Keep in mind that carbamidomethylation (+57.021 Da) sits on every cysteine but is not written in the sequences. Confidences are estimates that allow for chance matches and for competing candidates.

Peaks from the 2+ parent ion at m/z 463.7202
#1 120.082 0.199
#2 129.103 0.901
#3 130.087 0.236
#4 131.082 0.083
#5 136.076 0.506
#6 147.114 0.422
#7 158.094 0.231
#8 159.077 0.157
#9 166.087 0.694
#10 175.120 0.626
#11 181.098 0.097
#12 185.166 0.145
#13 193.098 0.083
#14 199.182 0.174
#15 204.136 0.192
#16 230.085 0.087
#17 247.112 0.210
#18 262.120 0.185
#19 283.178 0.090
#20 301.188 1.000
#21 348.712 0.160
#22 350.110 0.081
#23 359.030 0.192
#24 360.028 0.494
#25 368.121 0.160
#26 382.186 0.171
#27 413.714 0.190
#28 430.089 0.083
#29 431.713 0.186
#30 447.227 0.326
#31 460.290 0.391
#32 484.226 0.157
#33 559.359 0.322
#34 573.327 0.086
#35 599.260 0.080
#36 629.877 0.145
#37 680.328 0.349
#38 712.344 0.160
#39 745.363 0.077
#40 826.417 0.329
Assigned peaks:
- 147.11: y1
- 204.14: y2
- 301.19: y3
- 680.33: y6
- 247.11: b2
- 129.10: y1-H2O
- 130.09: y1-NH3
- 283.18: y3-H2O
- 136.08: Y immonium
Hits:
  VM[Oxidation]YSEPGK | very strong
Mods: oxidation on M2
Monoisotopic mass: 925.4215 Da
Precursor mass error: +4.7 ppm
Intensity explained: 37%

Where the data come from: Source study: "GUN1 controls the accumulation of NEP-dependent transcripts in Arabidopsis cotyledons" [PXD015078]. Organism: Arabidopsis thaliana. Conditions of this sample: strain: Col-0; genotype: wild type; material: seedlings (cotyledons); treatment: lincomycin; time: 6 days after sowing; extract: soluble protein fraction. Digested with trypsin. What were the spectra measured on? Q Exactive.